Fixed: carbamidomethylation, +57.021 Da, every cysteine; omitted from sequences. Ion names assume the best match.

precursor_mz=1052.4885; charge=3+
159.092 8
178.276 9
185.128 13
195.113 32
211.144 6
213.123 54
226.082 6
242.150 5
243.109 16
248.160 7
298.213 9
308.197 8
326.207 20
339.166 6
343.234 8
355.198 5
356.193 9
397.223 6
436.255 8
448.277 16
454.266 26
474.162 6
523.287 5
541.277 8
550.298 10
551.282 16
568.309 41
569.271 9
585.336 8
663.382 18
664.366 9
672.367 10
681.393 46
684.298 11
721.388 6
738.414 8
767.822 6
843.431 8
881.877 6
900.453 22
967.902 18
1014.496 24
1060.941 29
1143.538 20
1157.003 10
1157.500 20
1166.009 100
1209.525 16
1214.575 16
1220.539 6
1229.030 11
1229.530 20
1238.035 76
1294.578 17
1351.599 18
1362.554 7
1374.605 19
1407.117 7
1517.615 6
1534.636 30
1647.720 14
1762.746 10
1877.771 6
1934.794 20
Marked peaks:
y2 248.16
y4 448.28
y5 585.34
y6 672.37
y8 843.43
y9 900.45
y10 1014.50
y11 1143.54
y12 1214.58
y13 1374.61
y14 1534.64
y14++ 767.82
y15 1647.72
y16 1762.75
y16++ 881.88
y17 1877.77
y18 1934.79
y18++ 967.90
y19++ 1060.94
y21++ 1166.01
y22++ 1209.53
y23++ 1238.04
y24++ 1294.58
y25++ 1351.60
b2 213.12
b3 326.21
b4 454.27
b5 568.31
b6 681.39
b7 738.41
y3-H2O 343.23
y14-NH3 1517.62
y21-H2O++ 1157.00
y21-NH3++ 1157.50
y23-H2O++ 1229.03
y23-NH3++ 1229.53
y26-NH3++ 1407.12
b2-H2O 195.11
b3-H2O 308.20
b4-H2O 436.26
b5-H2O 550.30
b5-NH3 551.28
b6-H2O 663.38
b6-NH3 664.37
b7-NH3 721.39
a2 185.13
a3 298.21
PL internal 211.14
IQ internal 242.15
QN internal 243.11
LGSP internal 355.20
IQN internal 356.19
PLW internal 397.22
WGDD internal 474.16
PLWGD internal 569.27
PLWGDD internal 684.30
imm W 159.09
Proposed peptides:
  [Acetyl]-IGIQNLGSPLWGDDICCAENGGNSHSLTK, 65%

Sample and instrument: The protease here was trypsin. Source instrument: Orbitrap Fusion Lumos.